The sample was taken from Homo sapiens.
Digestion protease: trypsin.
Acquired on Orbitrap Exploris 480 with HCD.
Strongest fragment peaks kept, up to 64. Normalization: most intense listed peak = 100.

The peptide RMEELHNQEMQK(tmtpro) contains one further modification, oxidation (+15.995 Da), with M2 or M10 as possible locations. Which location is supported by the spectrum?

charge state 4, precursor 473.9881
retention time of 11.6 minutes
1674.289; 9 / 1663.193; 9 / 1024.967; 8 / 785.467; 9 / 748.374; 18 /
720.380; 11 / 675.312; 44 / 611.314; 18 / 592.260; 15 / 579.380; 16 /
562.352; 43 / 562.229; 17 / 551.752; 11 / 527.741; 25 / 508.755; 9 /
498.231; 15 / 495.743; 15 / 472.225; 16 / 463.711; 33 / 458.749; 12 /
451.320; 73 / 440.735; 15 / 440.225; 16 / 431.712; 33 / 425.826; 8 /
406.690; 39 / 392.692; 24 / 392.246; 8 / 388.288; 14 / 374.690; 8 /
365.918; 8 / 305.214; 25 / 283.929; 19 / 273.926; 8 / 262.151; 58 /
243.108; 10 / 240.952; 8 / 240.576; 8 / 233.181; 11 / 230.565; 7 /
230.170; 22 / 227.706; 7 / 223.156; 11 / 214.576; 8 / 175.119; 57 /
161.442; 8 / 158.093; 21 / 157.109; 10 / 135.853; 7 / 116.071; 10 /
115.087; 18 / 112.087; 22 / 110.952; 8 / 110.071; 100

b6(2+) at 406.690, b7(2+) at 463.711 and b5 at 675.312: consistent with M2, not with M10. M2 bears the modification, and the peptide is RM(ox)EELHNQEMQK(tmtpro).

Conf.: 0.99
Peak assignments:
110.071: imm H
451.320: y1
675.312: b5
562.352: y2-17
406.690: b6(2+)
463.711: b7(2+)
305.214: whole tag
527.741: b8(2+)
112.087: imm R-17
748.374: b6-64
611.314: b5-64
562.229: b4
579.380: y2
592.260: b9(2+)
498.231: b4-64